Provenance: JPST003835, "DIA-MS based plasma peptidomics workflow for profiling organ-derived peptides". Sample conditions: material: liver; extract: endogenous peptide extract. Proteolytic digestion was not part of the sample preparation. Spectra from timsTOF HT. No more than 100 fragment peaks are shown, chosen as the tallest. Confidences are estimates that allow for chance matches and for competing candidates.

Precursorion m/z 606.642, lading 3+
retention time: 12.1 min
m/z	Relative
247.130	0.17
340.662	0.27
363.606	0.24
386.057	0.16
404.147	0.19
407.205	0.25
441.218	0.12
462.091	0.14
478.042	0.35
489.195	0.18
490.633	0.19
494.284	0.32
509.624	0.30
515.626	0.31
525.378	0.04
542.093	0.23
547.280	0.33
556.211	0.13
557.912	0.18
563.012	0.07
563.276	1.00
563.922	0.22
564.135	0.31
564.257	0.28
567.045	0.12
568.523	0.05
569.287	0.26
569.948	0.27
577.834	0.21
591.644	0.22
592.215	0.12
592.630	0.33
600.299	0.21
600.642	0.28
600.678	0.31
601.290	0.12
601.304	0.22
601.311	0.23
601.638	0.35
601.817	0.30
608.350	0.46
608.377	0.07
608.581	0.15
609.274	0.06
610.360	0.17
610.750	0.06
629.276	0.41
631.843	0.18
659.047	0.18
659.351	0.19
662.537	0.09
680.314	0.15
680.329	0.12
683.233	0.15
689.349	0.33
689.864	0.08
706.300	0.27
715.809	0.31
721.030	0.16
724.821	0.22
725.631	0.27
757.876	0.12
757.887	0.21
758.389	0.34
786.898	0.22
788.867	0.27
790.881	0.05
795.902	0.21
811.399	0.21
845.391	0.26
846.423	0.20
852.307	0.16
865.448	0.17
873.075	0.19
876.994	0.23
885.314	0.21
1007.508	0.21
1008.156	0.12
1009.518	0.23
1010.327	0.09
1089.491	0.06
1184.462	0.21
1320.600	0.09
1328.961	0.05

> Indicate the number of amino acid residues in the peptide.
A total of 15 residues.

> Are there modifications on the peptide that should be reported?
None.

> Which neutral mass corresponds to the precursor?
Result 1816.904 Da; calc: (m/z − 1.00728) × 3.

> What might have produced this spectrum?
KLKETEYDVRDHGDL [0.99]

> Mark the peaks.
758.389 b12^2 13C; 689.349 b11^2; 715.809 y12-H2O^2; 600.642 prec-H2O^3; 788.867 y13^2; 724.821 y12^2; 757.887 b12^2; 1007.508 b8; 811.399 y7; 631.843 b10^2; 247.130 y2; 1089.491 y9